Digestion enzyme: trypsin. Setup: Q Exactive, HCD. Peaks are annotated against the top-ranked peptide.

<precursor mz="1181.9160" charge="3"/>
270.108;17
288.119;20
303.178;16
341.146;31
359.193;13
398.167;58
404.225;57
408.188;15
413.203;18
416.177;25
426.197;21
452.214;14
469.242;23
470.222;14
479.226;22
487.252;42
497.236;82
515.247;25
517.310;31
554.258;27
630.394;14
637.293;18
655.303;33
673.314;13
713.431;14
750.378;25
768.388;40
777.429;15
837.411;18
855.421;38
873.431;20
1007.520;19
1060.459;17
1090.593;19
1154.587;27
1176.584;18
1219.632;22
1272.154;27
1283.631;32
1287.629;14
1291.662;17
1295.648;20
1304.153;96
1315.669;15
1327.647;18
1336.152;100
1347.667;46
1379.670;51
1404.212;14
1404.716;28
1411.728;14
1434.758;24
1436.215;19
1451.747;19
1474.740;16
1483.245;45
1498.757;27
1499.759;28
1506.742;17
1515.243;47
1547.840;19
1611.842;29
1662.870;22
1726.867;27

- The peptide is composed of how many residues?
  Residues: 33.

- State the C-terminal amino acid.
  Arginine, i.e. R.

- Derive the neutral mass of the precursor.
  3542.726 Da, the result of (m/z minus 1.00728) times 3.

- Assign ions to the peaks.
  y2 +QR at 303.178; y3 +T at 404.225; y4 +I at 517.310; y5 +I at 630.394; y6 +M[+15.9949] at 777.429; y8 +TE at 1007.520; y9 +F at 1154.587; y10 +E at 1283.631; y11 +K at 1411.728; y12 +S at 1498.757; y13 +L at 1611.842; y14 +D at 1726.867; y22(2+) at 1287.629; y23(2+) +P at 1336.152; y24(2+) +S at 1379.670; y25(2+) +L at 1436.215; y27(2+) +GT at 1515.243; b5 at 416.177; b6 +V at 515.247; b8 +GT at 673.314; b10 +LS at 873.431; y6-64 at 713.431; y9-64 at 1090.593; y10-64 at 1219.632; y12-64 at 1434.758; y13-64 at 1547.840; y14-64 at 1662.870; y23-64(2+) at 1304.153; y23-17(2+) at 1327.647; y24-64(2+) at 1347.667; y25-64(2+) at 1404.212; y27-64(2+) at 1483.245; y27-17(2+) at 1506.742; b4-18 at 341.146; b5-18 at 398.167; b6-18 at 497.236; b7-18 at 554.258; b8-18 at 655.303; b9-18 at 768.388; b10-18 at 855.421; a6 at 487.252; int GTE-18 at 270.108; int GTE at 288.119; int GTLS at 359.193; y25-64(2+) 13C at 1404.716; y12 13C at 1499.759

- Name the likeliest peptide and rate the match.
  * AGTEGVGTLSPGTLEM[+15.9949]SNVDLSKEFTEM[+15.9949]IITQR | confident

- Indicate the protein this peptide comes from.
  Flagellar hook protein FlgE (Cthe_0474, A3DCN3, Acetivibrio thermocellus), residues 384 to 416.

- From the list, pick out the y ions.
  y2, y3, y4, y5, y6, y8, y9, y10, y11, y12, y13, y14, y22, y23, y24, y25 and y27.

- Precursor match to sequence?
  The mass error is +4.0 ppm, as the calculated m/z is 1181.9113.

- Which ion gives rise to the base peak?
  The signal at m/z 1336.152 is annotated y23(2+): the last 23 residues (PGTLEMSNVDLSKEFTEMIITQR), charge 2+.